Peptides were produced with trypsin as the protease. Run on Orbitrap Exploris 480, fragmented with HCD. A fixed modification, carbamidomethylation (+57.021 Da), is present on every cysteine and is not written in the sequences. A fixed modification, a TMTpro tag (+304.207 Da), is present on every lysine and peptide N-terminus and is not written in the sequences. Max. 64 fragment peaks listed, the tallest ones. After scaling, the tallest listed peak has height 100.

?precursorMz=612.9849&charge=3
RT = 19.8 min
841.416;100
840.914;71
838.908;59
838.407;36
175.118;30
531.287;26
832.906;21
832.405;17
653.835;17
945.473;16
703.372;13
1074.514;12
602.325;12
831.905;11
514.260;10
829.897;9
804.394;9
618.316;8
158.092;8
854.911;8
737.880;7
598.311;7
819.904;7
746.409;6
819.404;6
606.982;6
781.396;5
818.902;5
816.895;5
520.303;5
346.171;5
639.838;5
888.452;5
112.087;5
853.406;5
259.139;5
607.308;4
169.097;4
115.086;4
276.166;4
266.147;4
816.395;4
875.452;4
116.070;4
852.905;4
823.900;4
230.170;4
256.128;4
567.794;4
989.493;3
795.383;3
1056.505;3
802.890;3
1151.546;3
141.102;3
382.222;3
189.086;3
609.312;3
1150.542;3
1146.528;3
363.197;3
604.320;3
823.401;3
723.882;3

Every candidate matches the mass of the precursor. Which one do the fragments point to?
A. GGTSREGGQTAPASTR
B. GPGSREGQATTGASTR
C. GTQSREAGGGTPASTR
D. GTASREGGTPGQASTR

GGTSREGGQTAPASTR (A). Compare the matched b and y ions: 17 for A, 5 for B, 8 for C and 5 for D.

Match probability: 0.99
Fragment ions: 112.087 is R-NH3 immonium | 158.092 is y1-NH3 | 175.118 is y1 | 256.128 is internal PAS | 259.139 is y2-NH3 | 266.147 is y5(2+) | 276.166 is y2 | 346.171 is y3-NH3 | 363.197 is y3 | 382.222 is b5(2+) | 514.260 is y5-NH3 | 520.303 is b3 | 531.287 is y5 | 567.794 is b9(2+) | 602.325 is y6 | 606.982 is prec-H2O(3+) | 607.308 is prec-NH3(3+) | 609.312 is b10-H2O(2+) | 618.316 is b10(2+) | 653.835 is b11(2+) | 703.372 is y7 | 737.880 is b13(2+) | 746.409 is b5-NH3 | 781.396 is b14(2+) | 823.401 is b15-NH3(2+) | 823.900 is b15-NH3(2+)+i | 875.452 is b6-NH3 | 888.452 is y9 | 945.473 is y10 | 989.493 is b8-NH3 | 1056.505 is y11-H2O | 1074.514 is y11